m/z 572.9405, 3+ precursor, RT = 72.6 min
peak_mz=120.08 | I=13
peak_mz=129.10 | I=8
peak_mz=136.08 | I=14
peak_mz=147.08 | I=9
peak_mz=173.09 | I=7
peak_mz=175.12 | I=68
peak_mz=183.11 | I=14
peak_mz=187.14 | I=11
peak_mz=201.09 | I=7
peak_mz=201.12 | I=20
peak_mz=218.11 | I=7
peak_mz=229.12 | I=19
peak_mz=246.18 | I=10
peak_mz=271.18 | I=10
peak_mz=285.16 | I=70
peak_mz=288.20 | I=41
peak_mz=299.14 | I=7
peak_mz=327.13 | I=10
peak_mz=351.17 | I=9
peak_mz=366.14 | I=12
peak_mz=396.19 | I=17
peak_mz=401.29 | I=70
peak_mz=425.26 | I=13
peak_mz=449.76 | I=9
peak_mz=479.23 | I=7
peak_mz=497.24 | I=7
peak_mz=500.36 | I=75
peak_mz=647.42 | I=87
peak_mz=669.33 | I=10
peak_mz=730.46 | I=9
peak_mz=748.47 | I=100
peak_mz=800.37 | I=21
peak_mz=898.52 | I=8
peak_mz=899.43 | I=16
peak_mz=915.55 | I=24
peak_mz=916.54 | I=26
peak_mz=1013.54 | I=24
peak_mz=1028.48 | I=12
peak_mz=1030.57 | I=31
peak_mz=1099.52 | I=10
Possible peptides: {"GAMSGLTAEVMEDHLR": 0.99}
Modified residues: none
Elemental formula: C70H117N21O25S2
Theoretical neutral mass: 1715.7971 Da
Precursor error: +1.5 ppm
Bonds covered: 8 of 15
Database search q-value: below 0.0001
Protein's organism: Paracoccus denitrificans
Precursor neutral mass: 1715.800 Da
Peak labels:
m/z 175.12: y1
m/z 288.20: y2
m/z 425.26: y3
m/z 669.33: y5
m/z 800.37: y6
m/z 899.43: y7
m/z 1028.48: y8
m/z 1099.52: y9
m/z 271.18: y2-NH3

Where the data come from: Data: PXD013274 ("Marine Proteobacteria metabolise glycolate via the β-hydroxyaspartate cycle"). Species: Paracoccus denitrificans PD1222. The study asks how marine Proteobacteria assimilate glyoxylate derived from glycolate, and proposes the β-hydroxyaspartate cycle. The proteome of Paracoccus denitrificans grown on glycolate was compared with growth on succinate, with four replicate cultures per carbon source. Digestion of the proteins employed trypsin. Tandem mass spectra were obtained on Q Exactive.